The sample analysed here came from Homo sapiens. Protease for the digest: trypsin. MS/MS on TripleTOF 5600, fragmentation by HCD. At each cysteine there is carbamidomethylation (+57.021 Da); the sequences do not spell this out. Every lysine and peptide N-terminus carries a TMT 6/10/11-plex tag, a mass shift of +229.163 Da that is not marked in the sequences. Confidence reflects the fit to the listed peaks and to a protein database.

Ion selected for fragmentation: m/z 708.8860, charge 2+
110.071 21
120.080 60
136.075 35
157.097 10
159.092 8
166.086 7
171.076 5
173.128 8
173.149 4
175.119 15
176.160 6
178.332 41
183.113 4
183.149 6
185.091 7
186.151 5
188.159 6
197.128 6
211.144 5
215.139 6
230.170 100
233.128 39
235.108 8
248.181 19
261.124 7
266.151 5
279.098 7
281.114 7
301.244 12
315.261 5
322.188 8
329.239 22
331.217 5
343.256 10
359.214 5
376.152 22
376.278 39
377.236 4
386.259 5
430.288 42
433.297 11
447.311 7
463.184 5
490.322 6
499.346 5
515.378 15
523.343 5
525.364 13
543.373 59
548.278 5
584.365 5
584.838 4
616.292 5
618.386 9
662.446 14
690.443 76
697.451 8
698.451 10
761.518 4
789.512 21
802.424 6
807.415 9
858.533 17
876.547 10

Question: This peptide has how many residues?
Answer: Length: 10 residues.

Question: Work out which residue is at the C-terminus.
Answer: Phenylalanine, i.e. F.

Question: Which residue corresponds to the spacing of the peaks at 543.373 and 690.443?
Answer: Spacing 147.070 -> phenylalanine (F), residue mass 147.068.

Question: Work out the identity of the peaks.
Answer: 230.170 is cleaved tag | 690.443 is b4 | 120.080 is immonium F | 543.373 is b3 | 430.288 is b2 | 233.128 is int. PY-CO | 136.075 is immonium Y | 329.239 is b1 | 376.152 is int. PYD | 789.512 is b5 | 858.533 is b6-H2O | 515.378 is a3 | 662.446 is a4 | 525.364 is b3-H2O | 301.244 is a1 | 157.097 is int. SP-CO | 876.547 is b6 | 261.124 is int. PY | 279.098 is int. YD | 166.086 is y1 | 185.091 is int. SP | 281.114 is y2 | 215.139 is int. TI | 197.128 is int. TI-H2O | 463.184 is int. SPYD | 761.518 is a5

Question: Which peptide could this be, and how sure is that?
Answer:
1. VTIFVSPYDF (0.99)